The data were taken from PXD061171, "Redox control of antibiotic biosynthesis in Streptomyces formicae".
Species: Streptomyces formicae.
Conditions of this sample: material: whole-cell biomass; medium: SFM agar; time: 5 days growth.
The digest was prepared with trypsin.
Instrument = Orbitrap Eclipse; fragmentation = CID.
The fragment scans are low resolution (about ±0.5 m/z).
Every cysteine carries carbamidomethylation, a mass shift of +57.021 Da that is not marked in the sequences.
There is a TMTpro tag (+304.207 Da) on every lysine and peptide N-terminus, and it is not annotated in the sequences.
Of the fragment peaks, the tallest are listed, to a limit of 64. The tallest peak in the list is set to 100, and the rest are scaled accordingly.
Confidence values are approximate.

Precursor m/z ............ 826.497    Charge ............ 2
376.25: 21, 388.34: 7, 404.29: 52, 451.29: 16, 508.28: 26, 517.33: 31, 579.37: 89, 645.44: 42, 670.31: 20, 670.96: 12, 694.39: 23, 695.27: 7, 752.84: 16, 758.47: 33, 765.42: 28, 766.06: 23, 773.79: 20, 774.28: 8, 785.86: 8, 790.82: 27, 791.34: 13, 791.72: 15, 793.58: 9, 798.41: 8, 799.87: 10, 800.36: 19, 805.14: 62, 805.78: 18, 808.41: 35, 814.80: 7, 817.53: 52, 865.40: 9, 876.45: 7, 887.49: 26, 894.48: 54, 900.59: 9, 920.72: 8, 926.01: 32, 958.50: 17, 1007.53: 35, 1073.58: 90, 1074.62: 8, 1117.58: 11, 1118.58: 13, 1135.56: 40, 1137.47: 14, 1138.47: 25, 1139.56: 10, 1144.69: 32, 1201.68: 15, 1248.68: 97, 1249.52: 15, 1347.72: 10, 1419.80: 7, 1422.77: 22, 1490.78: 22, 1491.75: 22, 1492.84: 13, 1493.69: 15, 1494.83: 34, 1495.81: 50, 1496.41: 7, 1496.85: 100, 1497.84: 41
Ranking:
1. VIQIEADAGK | confident
Calculated mass: 1650.9802 Da
Explained intensity: 53%
Protein: Acetolactate synthase large subunit (KY5_2907c, A0A291Q8W4)
Order not fixed by the main ion series: none
What each peak is: 1248.68 [y9] | 1073.58 [b7] | 579.37 [y3] | 894.48 [y6] | 817.53 [p-H2O^2] | 404.29 [b1] | 645.44 [b3] | 1135.56 [y8] | 1007.53 [y7] | 758.47 [b4] | 1144.69 [b8] | 517.33 [b2] | 765.42 [y5] | 887.49 [b5] | 508.28 [y2] | 694.39 [y4] | 376.25 [a1] | 958.50 [b6] | 451.29 [y1] | 1201.68 [b9] | 1249.52 [y9 iso1] | 1118.58 [y8-NH3] | 1117.58 [y8-H2O] | 1074.62 [b7 iso1] | 695.27 [y4 iso1] | 876.45 [y6-H2O]